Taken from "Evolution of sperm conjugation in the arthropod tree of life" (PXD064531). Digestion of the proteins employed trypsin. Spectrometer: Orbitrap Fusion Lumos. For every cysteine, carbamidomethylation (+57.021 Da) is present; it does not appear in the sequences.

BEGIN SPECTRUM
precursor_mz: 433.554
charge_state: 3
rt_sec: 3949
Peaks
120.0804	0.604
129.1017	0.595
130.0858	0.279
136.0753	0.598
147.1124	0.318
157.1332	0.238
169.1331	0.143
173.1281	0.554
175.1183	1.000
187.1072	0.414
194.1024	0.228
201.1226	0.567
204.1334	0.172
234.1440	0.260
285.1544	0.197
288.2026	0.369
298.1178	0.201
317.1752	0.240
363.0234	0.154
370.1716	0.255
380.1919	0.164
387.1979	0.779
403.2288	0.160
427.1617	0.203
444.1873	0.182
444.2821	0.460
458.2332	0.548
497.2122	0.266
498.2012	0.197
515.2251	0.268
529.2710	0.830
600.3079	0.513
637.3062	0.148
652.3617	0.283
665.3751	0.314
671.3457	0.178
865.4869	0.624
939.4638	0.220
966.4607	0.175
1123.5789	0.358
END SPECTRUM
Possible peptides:
1. QWEAIAAAAPDR, 99%
PTMs: none
Elemental formula: C57H87N17O18
Intensity explained: 41%
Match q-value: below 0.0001
Measured neutral mass: 1297.640 Da
Annotated peaks:
175.1183	y1
387.1979	y3
194.1024	y3^2
458.2332	y4
529.2710	y5
600.3079	y6
671.3457	y7
444.1873	b3
515.2251	b4
370.1716	y3-NH3
298.1178	b2-NH3
427.1617	b3-NH3
497.2122	b4-H2O
498.2012	b4-NH3
285.1544	int. AAAA